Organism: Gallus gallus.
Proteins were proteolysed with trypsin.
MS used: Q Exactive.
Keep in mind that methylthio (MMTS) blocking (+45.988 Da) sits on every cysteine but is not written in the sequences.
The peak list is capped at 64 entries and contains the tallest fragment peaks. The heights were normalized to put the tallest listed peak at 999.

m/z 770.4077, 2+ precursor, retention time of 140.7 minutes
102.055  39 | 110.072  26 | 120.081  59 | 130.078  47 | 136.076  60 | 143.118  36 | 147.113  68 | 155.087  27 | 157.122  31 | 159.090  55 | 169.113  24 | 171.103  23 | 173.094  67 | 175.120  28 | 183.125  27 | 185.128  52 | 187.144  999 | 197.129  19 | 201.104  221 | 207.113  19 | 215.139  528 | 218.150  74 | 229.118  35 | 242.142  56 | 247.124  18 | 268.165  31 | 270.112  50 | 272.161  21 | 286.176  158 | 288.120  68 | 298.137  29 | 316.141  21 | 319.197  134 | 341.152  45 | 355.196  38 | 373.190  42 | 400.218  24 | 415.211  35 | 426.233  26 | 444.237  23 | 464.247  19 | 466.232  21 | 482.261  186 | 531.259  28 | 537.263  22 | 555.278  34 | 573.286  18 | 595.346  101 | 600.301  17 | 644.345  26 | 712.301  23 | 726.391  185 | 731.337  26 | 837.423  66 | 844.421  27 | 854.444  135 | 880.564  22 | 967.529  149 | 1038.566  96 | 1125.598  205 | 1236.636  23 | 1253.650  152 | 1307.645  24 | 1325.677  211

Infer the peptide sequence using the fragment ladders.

Given a precursor m/z of 770.4077 and a charge of 2+, the neutral mass equals 1538.801 Da.

y ladder, read from the C-terminal end, beginning with water plus a proton (19.018):
y1 147.113: +128.095 = K
y2 218.150: +71.037 = A
y3 319.197: +101.047 = T
y4 482.261: +163.064 = Y
y5 595.346: +113.085 = L/I
y6 726.391: +131.045 = M
y7 854.444: +128.053 = Q
y8 967.529: +113.085 = L/I
y9 1038.566: +71.037 = A
y10 1125.598: +87.032 = S
y12 1325.677: +200.079 = a gap consistent with A + E
Delta (MH+ - last y): 214.13 = a gap consistent with L/I + T

Start at 1.007 (a proton) and follow the b series from the N-terminus:
b2 215.139: +214.132 = a gap consistent with L/I + T
b3 286.176: +71.037 = A
b 573.286: +287.110 = a gap consistent with T + W

Joining the ladders at b 286.176 and y 1125.598: 129.04 = E

That gives [214.132 Da]AESALQMLYTAK; these steps do not settle the rest. Any L could be I.

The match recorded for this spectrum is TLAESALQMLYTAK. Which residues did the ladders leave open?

Gap 214.132 -> TL (214.132)
Peptide mass: 1538.801 Da (calculated).

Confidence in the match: 0.99
Marked peaks: 102.055 -> immonium E, 136.076 -> immonium Y, 147.113 -> y1, 185.128 -> internal-LA, 187.144 -> a2, 197.129 -> b2-18, 215.139 -> b2, 218.150 -> y2, 268.165 -> b3-18, 272.161 -> internal-SAL, 286.176 -> b3, 288.120 -> internal-AES, 319.197 -> y3, 373.190 -> internal-LQM, 400.218 -> internal-SALQ, 464.247 -> y4-18, 482.261 -> y4, 555.278 -> b6-18, 573.286 -> b6, 595.346 -> y5, 726.391 -> y6, 837.423 -> y7-17, 854.444 -> y7, 967.529 -> y8, 1038.566 -> y9, 1125.598 -> y10, 1236.636 -> y11-18, 1325.677 -> y12